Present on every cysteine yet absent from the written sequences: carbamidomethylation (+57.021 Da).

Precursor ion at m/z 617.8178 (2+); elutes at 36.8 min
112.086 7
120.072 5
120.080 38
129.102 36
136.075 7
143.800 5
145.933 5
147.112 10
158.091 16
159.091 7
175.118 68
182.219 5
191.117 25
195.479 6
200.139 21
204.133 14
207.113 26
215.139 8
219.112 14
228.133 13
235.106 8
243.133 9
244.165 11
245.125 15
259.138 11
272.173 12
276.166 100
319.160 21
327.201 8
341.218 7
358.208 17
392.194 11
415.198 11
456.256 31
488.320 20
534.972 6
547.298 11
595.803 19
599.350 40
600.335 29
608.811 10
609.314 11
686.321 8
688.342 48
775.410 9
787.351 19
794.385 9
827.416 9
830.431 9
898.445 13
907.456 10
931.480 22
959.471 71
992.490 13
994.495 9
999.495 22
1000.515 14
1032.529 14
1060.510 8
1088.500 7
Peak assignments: 175.118 -> y1 +R; 276.166 -> y2 +T; 688.342 -> y5 +PWE; 219.112 -> b2 +AF; 547.298 -> b5 +TAR; 830.431 -> b7 +PW; 959.471 -> b8 +E; 1060.510 -> b9 +T; 158.091 -> y1-NH3; 259.138 -> y2-NH3; 827.416 -> y6-NH3; 898.445 -> y7-NH3; 999.495 -> y8-NH3; 191.117 -> a2; 931.480 -> a8; 1032.529 -> a9; 608.811 -> prec-H2O(2+); 112.086 -> imm R-NH3; 120.080 -> imm F; 159.091 -> imm W; 609.314 -> prec-H2O(2+) iso1
Plausible peptides:
1) AFTARPWETR [0.99]
Modified residues: none | Chemical formula: C56H83N17O15 | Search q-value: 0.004 | Order taken from the database: A1-F2, T3-R5, P6-W7

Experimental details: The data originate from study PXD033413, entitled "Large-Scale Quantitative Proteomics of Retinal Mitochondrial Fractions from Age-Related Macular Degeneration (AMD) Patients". Organism of origin: Homo sapiens. Recorded for this sample: material: retinal pigment epithelium, organelle-enriched fraction; clinical group: early AMD (Minnesota Grading System stage 2). Protein cleavage by trypsin. Run on Orbitrap Fusion Lumos.